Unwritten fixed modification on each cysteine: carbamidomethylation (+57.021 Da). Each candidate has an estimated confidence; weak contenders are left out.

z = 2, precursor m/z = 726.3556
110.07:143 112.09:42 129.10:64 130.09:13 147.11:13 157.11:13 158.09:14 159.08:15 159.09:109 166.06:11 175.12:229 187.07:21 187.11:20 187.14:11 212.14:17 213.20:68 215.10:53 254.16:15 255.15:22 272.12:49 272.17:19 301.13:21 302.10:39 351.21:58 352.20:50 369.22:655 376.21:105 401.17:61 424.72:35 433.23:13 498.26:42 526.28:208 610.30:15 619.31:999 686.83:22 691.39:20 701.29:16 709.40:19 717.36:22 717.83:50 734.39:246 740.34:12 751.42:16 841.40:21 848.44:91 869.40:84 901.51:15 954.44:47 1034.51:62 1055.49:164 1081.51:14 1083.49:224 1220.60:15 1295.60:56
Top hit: VDGEWNPREPPR (very high, 99%)
Modifications: none; Formula: C63H94N20O20; Cleavages seen: 9 of 11; From protein: Sushi, von Willebrand factor type A, EGF and pentraxin domain-containing protein 1 (DPMN_153624, A0A9D4J685); Location: 126-137; Protein's organism: Dreissena polymorpha; Measured neutral mass: 1450.697 Da; Order not fixed by the main ion series: V1-D2, P7-R8
Annotated peaks: [(112.09, "imm(R-NH3)"), (157.11, "y1-H2O"), (158.09, "y1-NH3"), (159.08, "int(GE-CO)"), (159.09, "imm(W)"), (175.12, "y1"), (187.07, "int(GE)"), (187.11, "a2"), (215.10, "b2"), (254.16, "y2-H2O"), (255.15, "y2-NH3"), (272.12, "b3"), (272.17, "y2"), (301.13, "int(WN)"), (302.10, "int(DGE)"), (351.21, "y3-H2O"), (352.20, "y3-NH3"), (369.22, "y3"), (376.21, "y6++"), (401.17, "b4"), (424.72, "y7-NH3++"), (433.23, "y7++"), (498.26, "y4"), (526.28, "y8++"), (610.30, "y10-H2O++"), (619.31, "y10++"), (701.29, "b6"), (717.83, "prec-NH3++"), (734.39, "y6-NH3"), (751.42, "y6"), (848.44, "y7-NH3"), (954.44, "b8"), (1034.51, "y8-NH3"), (1055.49, "a9"), (1083.49, "b9")]

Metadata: Species of origin: Dreissena polymorpha. The peptides come from proteins digested with trypsin. The mass spectrometer was Q Exactive HF.